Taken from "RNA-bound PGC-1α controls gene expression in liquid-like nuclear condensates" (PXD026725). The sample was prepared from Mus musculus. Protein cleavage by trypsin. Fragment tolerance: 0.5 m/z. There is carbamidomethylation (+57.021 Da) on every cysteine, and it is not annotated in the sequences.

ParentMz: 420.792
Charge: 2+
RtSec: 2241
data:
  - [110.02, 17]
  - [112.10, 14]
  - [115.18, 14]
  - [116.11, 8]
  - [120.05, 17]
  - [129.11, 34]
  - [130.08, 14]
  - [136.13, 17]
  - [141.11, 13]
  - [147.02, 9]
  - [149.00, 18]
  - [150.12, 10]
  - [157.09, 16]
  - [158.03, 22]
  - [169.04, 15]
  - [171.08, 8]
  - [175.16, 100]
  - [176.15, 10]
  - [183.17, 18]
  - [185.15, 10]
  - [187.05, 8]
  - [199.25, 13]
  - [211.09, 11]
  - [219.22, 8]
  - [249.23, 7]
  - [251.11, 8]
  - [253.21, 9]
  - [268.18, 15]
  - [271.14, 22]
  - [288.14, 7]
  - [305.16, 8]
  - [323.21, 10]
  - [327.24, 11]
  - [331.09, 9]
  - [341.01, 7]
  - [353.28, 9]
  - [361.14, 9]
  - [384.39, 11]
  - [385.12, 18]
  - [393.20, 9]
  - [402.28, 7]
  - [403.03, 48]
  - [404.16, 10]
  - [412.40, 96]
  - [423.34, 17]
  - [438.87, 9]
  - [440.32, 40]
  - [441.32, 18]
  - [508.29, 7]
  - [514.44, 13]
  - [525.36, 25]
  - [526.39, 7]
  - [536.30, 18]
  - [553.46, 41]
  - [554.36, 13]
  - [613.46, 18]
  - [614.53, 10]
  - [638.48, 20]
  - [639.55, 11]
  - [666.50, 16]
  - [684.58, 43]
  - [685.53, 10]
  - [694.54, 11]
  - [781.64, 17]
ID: RAVIILR (99%)
Elemental formula: C38H73N13O8 | Theoretical neutral mass: 839.5705 Da | Share of listed intensity explained: 33% | Backbone bonds with an ion: 6 of 6 | Neutral mass: 839.569 Da
Ion assignments: 129.11 a1 | 175.16 y1 | 211.09 b2-NH3 | 288.14 y2 | 327.24 b3 | 423.34 b4-NH3 | 440.32 b4 | 514.44 y4 | 553.46 b5 | 554.36 b5 M+1 | 613.46 y5 | 666.50 b6 | 684.58 y6 | 685.53 y6 M+1